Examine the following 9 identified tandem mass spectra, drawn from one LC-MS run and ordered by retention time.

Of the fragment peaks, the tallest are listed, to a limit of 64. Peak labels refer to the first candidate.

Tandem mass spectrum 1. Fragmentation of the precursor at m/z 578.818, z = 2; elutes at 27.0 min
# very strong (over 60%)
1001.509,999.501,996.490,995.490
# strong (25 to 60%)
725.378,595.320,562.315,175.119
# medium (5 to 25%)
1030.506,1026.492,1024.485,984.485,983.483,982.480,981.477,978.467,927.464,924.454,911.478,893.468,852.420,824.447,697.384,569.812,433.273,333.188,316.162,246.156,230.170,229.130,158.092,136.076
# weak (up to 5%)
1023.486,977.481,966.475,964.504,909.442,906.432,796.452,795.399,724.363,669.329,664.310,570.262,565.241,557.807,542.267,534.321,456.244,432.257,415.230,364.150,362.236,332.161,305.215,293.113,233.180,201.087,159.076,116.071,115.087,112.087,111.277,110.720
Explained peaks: 112.087 (imm. R-NH3), 136.076 (imm. Y), 158.092 (y1-NH3), 175.119 (y1), 229.130 (y2-NH3), 246.156 (y2), 305.215 (tag ion), 316.162 (y3-NH3), 333.188 (y3), 362.236 (b1), 364.150 (int. AEY), 415.230 (y4-NH3), 432.257 (y4), 433.273 (b2), 534.321 (a3), 562.315 (b3), 569.812 (parent-H2O++), 595.320 (y5), 697.384 (a4), 724.363 (y6), 725.378 (b4), 795.399 (y7), 796.452 (a5), 824.447 (b5), 893.468 (b6-H2O), 911.478 (b6), 964.504 (b7-H2O)
Putative peptide: [TMTpro]-GAEYVSAR (99%)
From protein: Splicing factor 3B subunit 1 (Sf3b1, Q99NB9); Location: 1046-1053; Species: Mus musculus

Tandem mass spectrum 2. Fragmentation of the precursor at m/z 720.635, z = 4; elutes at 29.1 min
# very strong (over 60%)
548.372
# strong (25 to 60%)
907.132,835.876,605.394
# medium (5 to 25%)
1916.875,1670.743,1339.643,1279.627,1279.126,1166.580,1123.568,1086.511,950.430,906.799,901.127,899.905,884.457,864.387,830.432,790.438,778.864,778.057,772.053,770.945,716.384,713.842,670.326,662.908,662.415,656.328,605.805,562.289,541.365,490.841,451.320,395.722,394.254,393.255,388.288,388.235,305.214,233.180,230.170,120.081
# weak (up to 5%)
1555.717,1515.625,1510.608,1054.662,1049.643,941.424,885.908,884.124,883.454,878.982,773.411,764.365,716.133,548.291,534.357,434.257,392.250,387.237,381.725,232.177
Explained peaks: 120.081 (imm. F), 305.214 (tag ion), 395.722 (b4++), 434.257 (b1), 451.320 (y1), 490.841 (y3++), 534.357 (int. TK[TMTpro]), 541.365 (y4++), 548.372 (y2), 562.289 (b7++), 605.394 (y6++), 605.805 (b8++), 662.415 (int. GATK[TMTpro]), 662.908 (y7++), 670.326 (b9++), 713.842 (b10++), 716.133 (parent-H2O++++), 716.384 (parent-NH3++++), 770.945 (y9++), 773.411 (b4-NH3), 778.057 (b16+++), 790.438 (b4), 830.432 (b5-NH3), 835.876 (b12++), 864.387 (b13++), 878.982 (y11++), 899.905 (b14++), 941.424 (b15-H2O++), 950.430 (b15++), 1123.568 (b7), 1166.580 (b16++), 1339.643 (b9), 1555.717 (b11), 1670.743 (b12)
Putative peptide: [TMTpro]-ERAEGFESESEDGATK[TMTpro]PK[TMTpro] (99%)
From protein: Ankyrin-2 (Ank2, Q8C8R3); Location: 3372-3389; Species: Mus musculus

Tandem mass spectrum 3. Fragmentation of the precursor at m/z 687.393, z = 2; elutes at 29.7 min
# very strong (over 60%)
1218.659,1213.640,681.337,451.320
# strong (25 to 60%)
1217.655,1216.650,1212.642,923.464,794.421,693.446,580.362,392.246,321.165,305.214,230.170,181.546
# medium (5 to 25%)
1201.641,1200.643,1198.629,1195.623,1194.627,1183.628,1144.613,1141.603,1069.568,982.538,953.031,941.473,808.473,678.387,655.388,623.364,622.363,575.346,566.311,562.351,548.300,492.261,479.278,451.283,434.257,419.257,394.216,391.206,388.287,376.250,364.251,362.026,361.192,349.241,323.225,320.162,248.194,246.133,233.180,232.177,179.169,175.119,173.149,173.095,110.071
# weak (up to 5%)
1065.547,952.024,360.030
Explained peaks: 305.214 (tag ion), 364.251 (a1), 392.246 (b1), 451.283 (a2), 451.320 (y1), 479.278 (b2), 548.300 (b3-H2O), 562.351 (y2-H2O), 566.311 (b3), 580.362 (y2), 678.387 (parent-H2O++), 681.337 (b4), 693.446 (y3), 794.421 (b5), 808.473 (y4), 923.464 (b6), 982.538 (y6)
Putative peptide: [TMTpro]-SSSDLEK[TMTpro] (99%)

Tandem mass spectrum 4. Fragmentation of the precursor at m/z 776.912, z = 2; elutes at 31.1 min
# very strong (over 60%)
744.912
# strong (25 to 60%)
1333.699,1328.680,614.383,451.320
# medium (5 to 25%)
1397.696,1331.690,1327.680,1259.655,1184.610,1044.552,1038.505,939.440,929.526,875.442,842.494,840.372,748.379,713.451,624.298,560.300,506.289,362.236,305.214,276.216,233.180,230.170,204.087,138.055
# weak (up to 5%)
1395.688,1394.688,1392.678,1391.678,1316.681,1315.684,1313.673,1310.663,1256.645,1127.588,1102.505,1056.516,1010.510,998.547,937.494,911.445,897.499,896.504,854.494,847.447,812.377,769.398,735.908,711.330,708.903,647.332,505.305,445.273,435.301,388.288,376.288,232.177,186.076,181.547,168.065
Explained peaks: 305.214 (tag ion), 362.236 (b1), 445.273 (b2-CH4SO), 451.320 (y1), 560.300 (b3-CH4SO), 614.383 (y2), 624.298 (b3), 647.332 (b4-CH4SO), 711.330 (b4), 713.451 (y3), 744.912 (parent-CH4SO++), 812.377 (a5), 840.372 (b5), 842.494 (y4), 875.442 (b6-CH4SO), 911.445 (a6), 929.526 (y5), 939.440 (b6), 1038.505 (b7-CH4SO), 1044.552 (y6), 1102.505 (b7), 1127.588 (y7-CH4SO)
Putative peptide: [TMTpro]-GM[Oxidation]DSEVYK[TMTpro] (99%)
From protein: Potassium/sodium hyperpolarization-activated cyclic nucleotide-gated channel 1 (Hcn1, O88704); Location: 231-238; Species: Mus musculus

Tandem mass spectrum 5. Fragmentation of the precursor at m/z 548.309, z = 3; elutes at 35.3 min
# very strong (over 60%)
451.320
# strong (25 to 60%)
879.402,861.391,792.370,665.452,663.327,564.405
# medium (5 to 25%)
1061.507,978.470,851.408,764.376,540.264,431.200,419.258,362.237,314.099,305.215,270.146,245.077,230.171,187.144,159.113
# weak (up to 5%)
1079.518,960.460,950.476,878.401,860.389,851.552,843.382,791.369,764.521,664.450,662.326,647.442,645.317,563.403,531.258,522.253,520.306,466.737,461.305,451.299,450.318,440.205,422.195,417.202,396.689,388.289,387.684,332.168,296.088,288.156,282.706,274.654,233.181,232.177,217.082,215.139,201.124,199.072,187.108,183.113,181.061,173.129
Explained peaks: 159.113 (int. SV-CO), 173.129 (int. VT-CO), 183.113 (int. VT-H2O), 187.108 (int. SV), 187.144 (int. TL-CO), 199.072 (int. ES-H2O), 201.124 (int. VT), 215.139 (int. TL), 217.082 (int. ES), 245.077 (int. ED), 270.146 (int. SVT-H2O), 282.706 (y2++), 288.156 (int. SVT), 305.215 (tag ion), 362.237 (b1), 419.258 (b2), 451.320 (y1), 520.306 (a3), 564.405 (y2), 645.317 (b4-H2O), 647.442 (y3-H2O), 663.327 (b4), 665.452 (y3), 764.376 (a5), 764.521 (y4), 792.370 (b5), 851.408 (a6), 851.552 (y5), 861.391 (b6-H2O), 879.402 (b6), 950.476 (a7), 960.460 (b7-H2O), 978.470 (b7), 1061.507 (b8-H2O), 1079.518 (b8)
Putative peptide: [TMTpro]-GGEDESVTLK[TMTpro] (99%)
From protein: Rho GTPase-activating protein 26 (Arhgap26, Q6ZQ82); Location: 311-320; Species: Mus musculus

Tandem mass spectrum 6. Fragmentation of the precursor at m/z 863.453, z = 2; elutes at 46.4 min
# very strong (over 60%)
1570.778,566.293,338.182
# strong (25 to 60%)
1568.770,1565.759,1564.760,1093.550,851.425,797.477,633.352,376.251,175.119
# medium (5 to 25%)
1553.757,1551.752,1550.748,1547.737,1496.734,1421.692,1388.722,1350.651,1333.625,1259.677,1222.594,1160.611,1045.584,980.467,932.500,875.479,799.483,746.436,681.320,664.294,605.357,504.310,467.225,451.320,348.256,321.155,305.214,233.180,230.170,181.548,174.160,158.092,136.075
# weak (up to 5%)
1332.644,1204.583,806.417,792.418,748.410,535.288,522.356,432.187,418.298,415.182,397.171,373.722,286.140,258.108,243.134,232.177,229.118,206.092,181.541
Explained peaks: 136.075 (imm. Y), 158.092 (y1-NH3), 175.119 (y1), 229.118 (int. LD), 243.134 (int. EL), 258.108 (int. QE), 286.140 (int. GLD), 305.214 (tag ion), 321.155 (y2-NH3), 338.182 (y2), 348.256 (a1), 376.251 (b1), 415.182 (int. EGLD), 467.225 (y3), 504.310 (b2), 566.293 (y4), 605.357 (a3), 633.352 (b3), 664.294 (y5-NH3), 681.320 (y5), 746.436 (b4), 851.425 (y7), 875.479 (b5), 932.500 (b6), 980.467 (y8), 1045.584 (b7), 1093.550 (y9), 1160.611 (b8), 1204.583 (y10-H2O), 1222.594 (y10), 1259.677 (b9), 1332.644 (y11-H2O), 1333.625 (y11-NH3), 1350.651 (y11), 1388.722 (b10)
Putative peptide: [TMTpro]-AQELEGLDVEYR (99%)

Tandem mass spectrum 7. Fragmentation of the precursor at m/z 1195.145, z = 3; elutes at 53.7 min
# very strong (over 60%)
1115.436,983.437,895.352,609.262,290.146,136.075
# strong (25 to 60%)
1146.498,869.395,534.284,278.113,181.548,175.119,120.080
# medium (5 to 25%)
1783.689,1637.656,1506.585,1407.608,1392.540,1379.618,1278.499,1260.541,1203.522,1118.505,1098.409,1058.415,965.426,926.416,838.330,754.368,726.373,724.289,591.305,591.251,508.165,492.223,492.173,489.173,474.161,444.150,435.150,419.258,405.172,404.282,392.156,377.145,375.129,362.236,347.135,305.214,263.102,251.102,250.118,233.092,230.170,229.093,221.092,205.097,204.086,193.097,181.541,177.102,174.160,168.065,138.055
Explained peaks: 120.080 (imm. F), 136.075 (imm. Y), 175.119 (y1), 177.102 (int. GF-CO), 193.097 (int. GY-CO), 205.097 (int. GF), 221.092 (int. GY), 229.093 (int. NN), 250.118 (int. YN-CO), 263.102 (int. FD), 278.113 (int. YN), 290.146 (y2), 305.214 (tag ion), 362.236 (b1), 377.145 (int. GGFD), 392.156 (int. YNN), 405.172 (y3), 419.258 (b2), 435.150 (int. GFDD), 534.284 (b3), 591.251 (y5-H2O), 591.305 (b4), 609.262 (y5), 724.289 (y6), 726.373 (a5), 754.368 (b5), 838.330 (y7), 869.395 (b6), 895.352 (y8), 926.416 (b7), 965.426 (b8-H2O), 983.437 (b8), 1058.415 (y9), 1098.409 (y10-NH3), 1115.436 (y10), 1118.505 (a9), 1146.498 (b9), 1203.522 (b10), 1260.541 (b11), 1278.499 (y11), 1379.618 (a12), 1392.540 (y12), 1407.608 (b12), 1506.585 (y13), 1637.656 (b14), 1783.689 (y16)
Putative peptide: [TMTpro]-GGDGYDGGYGGFDDYGGYNNYGYGNDGFDDR (99%)
From protein: Heterogeneous nuclear ribonucleoprotein H3 (Hnrnph3, D3Z3N4); Location: 139-169; Species: Mus musculus

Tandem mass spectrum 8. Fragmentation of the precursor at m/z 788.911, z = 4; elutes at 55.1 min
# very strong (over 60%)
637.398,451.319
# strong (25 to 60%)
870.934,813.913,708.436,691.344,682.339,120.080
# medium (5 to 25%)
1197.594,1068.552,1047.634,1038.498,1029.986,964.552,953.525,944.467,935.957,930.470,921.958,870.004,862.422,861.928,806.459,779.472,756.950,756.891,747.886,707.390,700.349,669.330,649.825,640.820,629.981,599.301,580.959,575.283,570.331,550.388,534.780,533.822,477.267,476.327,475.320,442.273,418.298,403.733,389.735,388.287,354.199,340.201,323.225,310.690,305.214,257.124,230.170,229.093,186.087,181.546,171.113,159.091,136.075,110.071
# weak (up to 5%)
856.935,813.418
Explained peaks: 110.071 (imm. H), 120.080 (imm. F), 159.091 (imm. W), 171.113 (int. GL), 186.087 (int. GQ), 229.093 (int. NN), 257.124 (int. GQA), 305.214 (tag ion), 310.690 (y2-NH3++), 354.199 (b3++), 403.733 (b4++), 442.273 (b1), 451.319 (y1), 477.267 (b5++), 534.780 (b6++), 570.331 (b2), 580.959 (b12+++), 599.301 (b7++), 629.981 (b13+++), 637.398 (y2), 640.820 (b8-H2O++), 649.825 (b8++), 691.344 (b9-H2O++), 700.349 (b9++), 707.390 (b3), 708.436 (y3), 747.886 (b10-H2O++), 756.891 (b10++), 779.472 (y4), 806.459 (b4), 813.913 (b11++), 861.928 (b12-H2O++), 862.422 (b12-NH3++), 870.934 (b12++), 935.957 (b13-NH3++), 944.467 (b13++), 953.525 (b5), 964.552 (y6), 1029.986 (b15-NH3++), 1038.498 (b15++), 1068.552 (b6), 1197.594 (b7)
Putative peptide: [TMTpro]-HQHVFDETTLNNFMGLGQAAWK[TMTpro] (99%)
From protein: Fumarylacetoacetase (Fah, P35505); Location: 58-79; Species: Mus musculus

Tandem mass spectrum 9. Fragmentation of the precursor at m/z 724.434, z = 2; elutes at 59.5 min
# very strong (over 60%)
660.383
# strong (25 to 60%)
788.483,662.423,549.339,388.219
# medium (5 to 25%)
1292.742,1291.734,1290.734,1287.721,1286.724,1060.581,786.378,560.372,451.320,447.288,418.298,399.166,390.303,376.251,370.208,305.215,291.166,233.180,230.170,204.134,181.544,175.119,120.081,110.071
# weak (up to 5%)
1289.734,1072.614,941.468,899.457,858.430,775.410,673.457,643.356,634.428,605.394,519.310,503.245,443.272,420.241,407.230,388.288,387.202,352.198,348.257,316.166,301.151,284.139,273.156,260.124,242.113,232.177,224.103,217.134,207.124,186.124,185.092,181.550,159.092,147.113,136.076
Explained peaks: 120.081 (imm. F), 175.119 (y1), 305.215 (tag ion), 316.166 (int. PFA), 348.257 (a1), 376.251 (b1), 387.202 (int. PFAA), 447.288 (b2), 560.372 (b3), 643.356 (y6-NH3), 660.383 (y6), 673.457 (b4), 775.410 (y7), 788.483 (b5), 1072.614 (y10)
Putative peptide: [TMTpro]-AALLDPFAAVR (99%)
From protein: Dynein axonemal assembly factor 5 (Dnaaf5, B9EJR8); Location: 171-181; Species: Mus musculus

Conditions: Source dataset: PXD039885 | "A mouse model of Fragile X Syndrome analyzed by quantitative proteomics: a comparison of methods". Sampled organism(s): Mus musculus. Experimental condition: material: cerebellum; tmt mix: wild type and Fmr1 knockout. Digestion enzyme: trypsin. Instrument: Orbitrap Eclipse; fragmentation: HCD.